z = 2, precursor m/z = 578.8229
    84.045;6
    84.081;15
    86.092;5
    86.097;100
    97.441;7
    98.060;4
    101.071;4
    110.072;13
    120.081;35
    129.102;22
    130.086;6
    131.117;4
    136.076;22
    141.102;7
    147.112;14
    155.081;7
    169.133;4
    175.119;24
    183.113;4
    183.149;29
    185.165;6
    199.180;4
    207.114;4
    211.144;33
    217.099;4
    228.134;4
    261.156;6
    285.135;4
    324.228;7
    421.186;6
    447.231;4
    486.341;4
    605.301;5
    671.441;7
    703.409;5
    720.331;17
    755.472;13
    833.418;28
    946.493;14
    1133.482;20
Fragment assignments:
147.112: y1
261.156: y2
421.186: y3
605.301: y5
720.331: y6
833.418: y7
946.493: y8
211.144: b2
324.228: b3
129.102: y1-18
130.086: y1-17
183.149: a2
84.081: imm K-17
86.097: imm L/I
Ranking:
1) LPLLDIAC(+57.02)NK: confident, 99%
Molecular formula: C51H89N13O15S; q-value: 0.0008; Species: Mus musculus

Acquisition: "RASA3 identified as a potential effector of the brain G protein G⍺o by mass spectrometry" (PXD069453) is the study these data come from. Biological source: Mus musculus. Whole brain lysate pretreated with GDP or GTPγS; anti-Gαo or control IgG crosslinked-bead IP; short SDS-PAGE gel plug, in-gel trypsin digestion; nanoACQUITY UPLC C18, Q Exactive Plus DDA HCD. Sample conditions: material: whole brain lysate immunoprecipitate; treatment: anti-Gαo IP, GDP; dose: 100 µM nucleotide; extract: gel plug in-gel tryptic digest. Digestion of the proteins employed trypsin. The mass spectrometer used for acquisition was Q Exactive Plus.